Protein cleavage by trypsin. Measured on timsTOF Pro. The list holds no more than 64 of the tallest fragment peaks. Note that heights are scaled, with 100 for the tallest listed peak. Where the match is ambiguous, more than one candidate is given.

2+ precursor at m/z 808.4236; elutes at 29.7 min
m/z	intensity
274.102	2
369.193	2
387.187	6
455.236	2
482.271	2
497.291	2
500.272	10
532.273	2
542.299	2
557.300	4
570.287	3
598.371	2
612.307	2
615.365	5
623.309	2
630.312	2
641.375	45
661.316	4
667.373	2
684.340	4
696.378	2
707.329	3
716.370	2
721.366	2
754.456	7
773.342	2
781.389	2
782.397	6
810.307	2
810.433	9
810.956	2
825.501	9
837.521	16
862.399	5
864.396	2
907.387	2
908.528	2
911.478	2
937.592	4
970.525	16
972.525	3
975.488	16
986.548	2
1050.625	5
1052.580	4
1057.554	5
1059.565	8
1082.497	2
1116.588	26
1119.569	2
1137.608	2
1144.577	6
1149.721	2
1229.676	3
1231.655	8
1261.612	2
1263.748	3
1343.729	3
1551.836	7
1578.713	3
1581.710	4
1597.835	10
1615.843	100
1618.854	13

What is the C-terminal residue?
That is arginine (R).

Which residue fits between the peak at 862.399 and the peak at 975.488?
Gap of 113.089 observed, consistent with residue mass 113.084 for leucine or isoleucine (L/I).

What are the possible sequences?
1. TGDLLGSM[Oxidation]ALPAGQLR (90%)

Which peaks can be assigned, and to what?
mz,ion
641.375,y6
754.456,y7
825.501,y8
972.525,y9
1059.565,y10
1116.588,y11
1229.676,y12
274.102,b3
387.187,b4
500.272,b5
557.300,b6
862.399,b9
975.488,b10
908.528,y9-CH4SO
773.342,b8-H2O
1615.843,parent

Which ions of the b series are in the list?
b3, b4, b5, b6, b9 and b10.

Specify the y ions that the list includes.
y6, y7, y8, y9, y10, y11 and y12.